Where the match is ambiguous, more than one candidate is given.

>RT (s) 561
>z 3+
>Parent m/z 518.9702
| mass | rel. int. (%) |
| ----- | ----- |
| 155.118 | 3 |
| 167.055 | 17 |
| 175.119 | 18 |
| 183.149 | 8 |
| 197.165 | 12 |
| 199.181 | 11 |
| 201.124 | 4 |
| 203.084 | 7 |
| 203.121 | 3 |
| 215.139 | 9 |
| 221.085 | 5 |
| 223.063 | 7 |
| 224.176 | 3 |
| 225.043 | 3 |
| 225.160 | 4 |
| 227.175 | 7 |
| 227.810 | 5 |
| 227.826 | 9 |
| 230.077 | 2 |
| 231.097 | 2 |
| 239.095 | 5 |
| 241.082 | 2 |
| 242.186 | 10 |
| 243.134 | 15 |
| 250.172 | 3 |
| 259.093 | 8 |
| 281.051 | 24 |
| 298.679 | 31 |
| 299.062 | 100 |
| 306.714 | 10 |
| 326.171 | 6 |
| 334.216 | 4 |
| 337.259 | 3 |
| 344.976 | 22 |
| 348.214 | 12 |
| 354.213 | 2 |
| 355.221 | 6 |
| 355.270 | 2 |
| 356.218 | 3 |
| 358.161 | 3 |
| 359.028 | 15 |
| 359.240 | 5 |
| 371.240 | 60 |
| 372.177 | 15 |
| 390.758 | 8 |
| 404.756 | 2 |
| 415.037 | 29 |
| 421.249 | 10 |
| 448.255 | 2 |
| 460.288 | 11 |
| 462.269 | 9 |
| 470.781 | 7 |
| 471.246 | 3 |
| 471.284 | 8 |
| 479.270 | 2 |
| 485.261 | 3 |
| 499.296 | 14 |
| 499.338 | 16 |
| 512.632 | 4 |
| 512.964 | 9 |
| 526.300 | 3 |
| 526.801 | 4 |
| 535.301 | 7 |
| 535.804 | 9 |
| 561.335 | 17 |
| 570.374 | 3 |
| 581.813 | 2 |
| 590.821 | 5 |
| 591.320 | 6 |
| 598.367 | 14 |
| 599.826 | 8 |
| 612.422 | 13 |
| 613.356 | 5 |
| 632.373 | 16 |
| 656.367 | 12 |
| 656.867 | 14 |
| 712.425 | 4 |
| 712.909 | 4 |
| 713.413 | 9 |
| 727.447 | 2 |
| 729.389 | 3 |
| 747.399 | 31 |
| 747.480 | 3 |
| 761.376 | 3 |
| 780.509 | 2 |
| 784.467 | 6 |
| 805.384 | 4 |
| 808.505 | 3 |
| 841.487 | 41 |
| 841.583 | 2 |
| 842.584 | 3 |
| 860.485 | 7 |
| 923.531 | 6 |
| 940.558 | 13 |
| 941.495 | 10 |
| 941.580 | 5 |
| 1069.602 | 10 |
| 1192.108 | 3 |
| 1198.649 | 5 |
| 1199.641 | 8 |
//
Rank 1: KRVDVPLDATTLAR - 99%
PTMs: none
Elemental formula: C67H119N21O21
Theoretical neutral mass: 1553.8889 Da
Precursor mass error: -0.1 ppm
Bond coverage: 9 of 13
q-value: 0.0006
Residues the ladder does not order: K1-D4, L12-A13
Peak labels: 175.119 -> y1, 359.240 -> y3, 460.288 -> y4, 561.335 -> y5, 632.373 -> y6, 747.399 -> y7, 860.485 -> y8, 479.270 -> y9²⁺, 499.296 -> b4, 598.367 -> b5, 348.214 -> b6²⁺, 808.505 -> b7, 404.756 -> b7²⁺, 923.531 -> b8, 462.269 -> b8²⁺, 729.389 -> y7-H2O, 570.374 -> a5, 780.509 -> a7, 512.964 -> precursor-H2O³⁺
Another precursor seems to contribute: KLLEEVGGDIKPVR/3 at m/z 518.31, with 242.186 -> b2, 355.270 -> b3, 371.240 -> y3, 499.338 -> y4, 612.422 -> y5, 613.356 -> b5, 712.425 -> b6, 727.447 -> y6, 784.467 -> y7, 841.487 -> y8, 940.558 -> y9, 941.495 -> b9, 1069.602 -> y10, 1198.649 -> y11

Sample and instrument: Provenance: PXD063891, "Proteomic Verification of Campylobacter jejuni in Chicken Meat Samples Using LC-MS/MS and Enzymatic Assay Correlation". Sample details: material: bacterial colonies isolated from retail chicken meat; medium: selective agar, microaerobic, 37 °C; extract: whole-cell lysate, in-gel trypsin digest. Digestion was done with trypsin. The spectra were recorded on Orbitrap Exploris 240.